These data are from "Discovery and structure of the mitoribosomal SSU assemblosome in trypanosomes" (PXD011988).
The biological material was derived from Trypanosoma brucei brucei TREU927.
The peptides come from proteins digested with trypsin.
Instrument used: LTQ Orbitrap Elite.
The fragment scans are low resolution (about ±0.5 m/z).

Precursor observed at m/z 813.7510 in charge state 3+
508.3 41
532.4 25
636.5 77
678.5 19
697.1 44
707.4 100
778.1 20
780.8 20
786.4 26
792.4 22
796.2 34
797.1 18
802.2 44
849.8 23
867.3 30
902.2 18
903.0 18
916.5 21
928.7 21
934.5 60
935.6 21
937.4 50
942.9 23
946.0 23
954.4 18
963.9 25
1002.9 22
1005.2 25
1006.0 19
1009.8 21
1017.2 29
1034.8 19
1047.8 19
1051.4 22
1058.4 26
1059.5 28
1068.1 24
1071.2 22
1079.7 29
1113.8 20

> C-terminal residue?
That is arginine (R).

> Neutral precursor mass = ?
It comes to 2438.231 Da, via (m/z − 1.00728) × 3.

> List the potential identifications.
  ASYNIENPIYNLLNLAQTTMR | 99%

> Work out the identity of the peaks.
| m/z | ion |
|---|---|
| 508.3 | y4 |
| 636.5 | y5 |
| 707.4 | y6 |
| 934.5 | y8 |
| 946.0 | y16^2 |
| 1002.9 | y17^2 |
| 1059.5 | y18^2 |
| 792.4 | b7 |
| 697.1 | b12^2 |
| 867.3 | b15^2 |
| 1017.2 | b18^2 |
| 916.5 | y8-H2O |
| 935.6 | y8 isotope |

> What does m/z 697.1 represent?
m/z 697.1 is identified as b12^2, representing the first 12 residues (ASYNIENPIYNL), charge 2+.